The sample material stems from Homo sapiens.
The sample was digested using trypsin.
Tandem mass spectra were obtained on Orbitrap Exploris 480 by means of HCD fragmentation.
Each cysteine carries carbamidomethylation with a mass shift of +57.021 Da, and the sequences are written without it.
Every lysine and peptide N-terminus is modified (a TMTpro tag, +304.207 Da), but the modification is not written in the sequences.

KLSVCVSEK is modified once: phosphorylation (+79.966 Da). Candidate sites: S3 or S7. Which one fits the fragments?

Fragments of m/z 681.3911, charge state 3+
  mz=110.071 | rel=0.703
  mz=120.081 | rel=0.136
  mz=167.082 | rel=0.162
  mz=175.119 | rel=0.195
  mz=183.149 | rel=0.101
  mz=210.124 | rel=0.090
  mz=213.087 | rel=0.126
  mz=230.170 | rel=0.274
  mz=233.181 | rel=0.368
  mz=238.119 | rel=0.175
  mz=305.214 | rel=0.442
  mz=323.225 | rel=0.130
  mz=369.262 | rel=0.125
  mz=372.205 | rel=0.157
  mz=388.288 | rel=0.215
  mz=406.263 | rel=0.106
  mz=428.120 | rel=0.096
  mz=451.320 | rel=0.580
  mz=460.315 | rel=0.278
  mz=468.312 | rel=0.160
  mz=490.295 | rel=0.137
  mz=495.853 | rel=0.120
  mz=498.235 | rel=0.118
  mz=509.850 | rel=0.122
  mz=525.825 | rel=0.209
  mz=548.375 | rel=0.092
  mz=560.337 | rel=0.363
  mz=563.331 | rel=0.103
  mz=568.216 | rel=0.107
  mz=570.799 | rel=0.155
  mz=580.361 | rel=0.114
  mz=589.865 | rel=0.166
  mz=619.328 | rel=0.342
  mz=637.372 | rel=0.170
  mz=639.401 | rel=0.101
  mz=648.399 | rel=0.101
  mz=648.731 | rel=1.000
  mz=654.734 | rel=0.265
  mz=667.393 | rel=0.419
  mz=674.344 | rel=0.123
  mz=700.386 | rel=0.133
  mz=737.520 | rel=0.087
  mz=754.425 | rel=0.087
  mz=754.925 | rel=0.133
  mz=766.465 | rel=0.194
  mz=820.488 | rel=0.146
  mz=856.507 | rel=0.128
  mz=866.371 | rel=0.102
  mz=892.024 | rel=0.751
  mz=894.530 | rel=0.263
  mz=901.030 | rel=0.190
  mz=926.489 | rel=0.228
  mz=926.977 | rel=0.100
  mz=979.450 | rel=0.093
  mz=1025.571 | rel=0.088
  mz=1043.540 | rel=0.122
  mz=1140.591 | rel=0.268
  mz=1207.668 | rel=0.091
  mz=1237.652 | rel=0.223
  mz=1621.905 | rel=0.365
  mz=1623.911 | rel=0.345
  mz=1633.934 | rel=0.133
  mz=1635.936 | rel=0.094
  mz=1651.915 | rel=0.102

Answer: S3 (KLS[Phospho]VCVSEK). With the modification on S3 there is a fit to y3 at 667.393, y4 at 766.465 and y5 at 926.489; with it on S7 there is not.

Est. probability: 99%
What each peak is: 451.320: y1 | 580.361: y2 | 667.393: y3 | 766.465: y4 | 926.489: y5 | 1025.571: y6 | 737.520: b1 | 369.262: b1²⁺ | 563.331: y2-NH3 | 1207.668: y8-H3PO4 | 460.315: b3-H3PO4²⁺ | 509.850: b4-H3PO4²⁺ | 589.865: b5-H3PO4²⁺ | 639.401: b6-H3PO4²⁺ | 648.731: parent-H3PO4³⁺ | 305.214: intact tag